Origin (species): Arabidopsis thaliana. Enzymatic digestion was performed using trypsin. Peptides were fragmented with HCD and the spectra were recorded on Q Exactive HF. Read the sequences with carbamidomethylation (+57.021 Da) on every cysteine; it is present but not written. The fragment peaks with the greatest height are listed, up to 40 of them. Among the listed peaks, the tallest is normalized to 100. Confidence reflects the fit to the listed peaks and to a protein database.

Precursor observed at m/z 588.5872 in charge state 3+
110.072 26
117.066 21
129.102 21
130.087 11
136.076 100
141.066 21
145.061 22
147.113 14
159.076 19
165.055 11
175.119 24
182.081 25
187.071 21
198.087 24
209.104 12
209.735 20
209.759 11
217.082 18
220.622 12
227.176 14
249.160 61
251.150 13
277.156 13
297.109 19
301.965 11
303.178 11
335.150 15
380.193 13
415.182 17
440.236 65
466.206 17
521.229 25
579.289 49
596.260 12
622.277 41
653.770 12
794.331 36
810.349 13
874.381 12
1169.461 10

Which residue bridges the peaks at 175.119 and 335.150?
Observed difference: 160.031. Matching residue: cysteine (C) with carbamidomethylation. Residue mass: 160.031.

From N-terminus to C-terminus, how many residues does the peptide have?
It contains 15 residues.

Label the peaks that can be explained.
  175.119 y1
  335.150 y2
  521.229 y3
  622.277 y4
  794.331 y6
  1169.461 y9
  653.770 y10++
  810.349 y13++
  145.061 b2
  198.087 b3-H2O
  117.066 a2
  380.193 internal EIH
  110.072 immonium H

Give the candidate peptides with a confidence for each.
GSAEIHEVM[Oxidation]GDTWCR, probability 99%